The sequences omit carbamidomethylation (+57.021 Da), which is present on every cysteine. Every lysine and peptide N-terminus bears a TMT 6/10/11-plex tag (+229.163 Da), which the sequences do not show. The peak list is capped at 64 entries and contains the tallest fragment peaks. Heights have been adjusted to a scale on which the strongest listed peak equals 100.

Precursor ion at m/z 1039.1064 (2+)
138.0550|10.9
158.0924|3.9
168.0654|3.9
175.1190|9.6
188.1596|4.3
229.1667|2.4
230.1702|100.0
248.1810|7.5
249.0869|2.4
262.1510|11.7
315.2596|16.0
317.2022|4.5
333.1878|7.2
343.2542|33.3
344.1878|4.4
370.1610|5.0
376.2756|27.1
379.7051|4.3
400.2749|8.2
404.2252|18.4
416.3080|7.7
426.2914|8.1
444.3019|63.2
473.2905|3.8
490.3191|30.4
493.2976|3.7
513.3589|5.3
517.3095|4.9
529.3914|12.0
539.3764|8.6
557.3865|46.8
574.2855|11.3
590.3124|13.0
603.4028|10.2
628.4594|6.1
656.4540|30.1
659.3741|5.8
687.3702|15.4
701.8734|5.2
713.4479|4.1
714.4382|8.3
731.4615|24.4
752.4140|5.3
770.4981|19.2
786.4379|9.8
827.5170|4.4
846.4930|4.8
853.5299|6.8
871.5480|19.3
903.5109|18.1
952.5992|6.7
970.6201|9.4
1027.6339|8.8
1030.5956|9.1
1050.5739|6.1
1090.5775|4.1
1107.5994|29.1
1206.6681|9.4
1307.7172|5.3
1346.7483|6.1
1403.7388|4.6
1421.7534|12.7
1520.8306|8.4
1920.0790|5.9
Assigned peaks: y1 +K = 376.2756 | y2 +N = 490.3191 | y3 +I = 603.4028 | y4 +Q = 731.4615 | y5 +D = 846.4930 | y6 +G = 903.5109 | y7 +F = 1050.5739 | y8 +G = 1107.5994 | y9 +V = 1206.6681 | y10 +T = 1307.7172 | y11 +N = 1421.7534 | y12 +V = 1520.8306 | b1 +L = 343.2542 | b2 +T = 444.3019 | b3 +I = 557.3865 | b4 +V = 656.4540 | b5 +N = 770.4981 | b6 +T = 871.5480 | b7 +V = 970.6201 | b8 +G = 1027.6339 | b11 +FGD = 1346.7483 | y2-NH3 = 473.2905 | y4-H2O = 713.4479 | y4-NH3 = 714.4382 | y8-NH3 = 1090.5775 | y11-H2O = 1403.7388 | b2-H2O = 426.2914 | b3-H2O = 539.3764 | b6-H2O = 853.5299 | b7-H2O = 952.5992 | a1 = 315.2596 | a2 = 416.3080 | a3 = 529.3914 | a4 = 628.4594 | precursor-NH3 2+ = 1030.5956 | tag ion = 230.1702
Best candidate: LTIVNTVGFGDQINK - 0.99
Molecular formula: C88[13C]8H159N21[15N]2O27
Theoretical neutral mass: 2076.1985 Da
Mass error: -0.1 ppm
Intensity explained: 76%
Cleavages seen: 14 of 14
Protein match: Septin-10 (SEPTIN10, Q9P0V9)
Position in protein: 121-135
Protein's organism: Homo sapiens
Measured neutral mass: 2076.198 Da
Stretches of unproven order: none

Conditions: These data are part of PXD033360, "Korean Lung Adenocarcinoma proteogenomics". This one is from Homo sapiens. Conditions of this sample: material: lung tissue; clinical group: never-smoker lung adenocarcinoma without EGFR or ALK alteration; extract: tryptic peptides, high-pH reversed-phase fraction, global proteome; fraction: 21. Cleavage enzyme: trypsin. Instrument used: Q Exactive. Fragmentation used: HCD.